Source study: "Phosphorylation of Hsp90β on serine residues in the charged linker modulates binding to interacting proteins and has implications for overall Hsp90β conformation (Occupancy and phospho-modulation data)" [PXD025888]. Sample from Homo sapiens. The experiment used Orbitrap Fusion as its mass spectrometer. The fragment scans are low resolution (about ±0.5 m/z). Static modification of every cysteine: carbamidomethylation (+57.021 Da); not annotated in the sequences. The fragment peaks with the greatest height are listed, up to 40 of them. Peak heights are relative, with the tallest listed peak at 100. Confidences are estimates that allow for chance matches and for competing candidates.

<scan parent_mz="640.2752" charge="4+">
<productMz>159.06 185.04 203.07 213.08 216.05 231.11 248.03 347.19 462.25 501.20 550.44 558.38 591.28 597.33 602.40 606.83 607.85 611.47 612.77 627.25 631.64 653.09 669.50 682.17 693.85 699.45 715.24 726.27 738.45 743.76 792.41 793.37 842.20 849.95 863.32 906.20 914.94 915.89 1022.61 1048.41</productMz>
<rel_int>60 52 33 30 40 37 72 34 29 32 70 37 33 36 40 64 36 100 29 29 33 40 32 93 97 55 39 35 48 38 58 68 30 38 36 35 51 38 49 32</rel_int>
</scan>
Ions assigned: a2 at 203.07 | b2 at 231.11 | y2 at 248.03 | y3 at 347.19 | y4 at 462.25 | y5 at 591.28 | b16-H2O+++ at 612.77 | y12++ at 693.85 | y7 at 792.41 | y14++ at 842.20 | y8 at 863.32
Likeliest peptide: ETSVSKEDT(+79.97)DHEEKASNEDVTK 40%; or ETSVS(+79.97)KEDTDHEEKASNEDVTK 35%; or ETS(+79.97)VSKEDTDHEEKASNEDVTK 20%
Same sequence; the site is what is uncertain.
Taxon: Homo sapiens
Precursor neutral mass: 2557.072 Da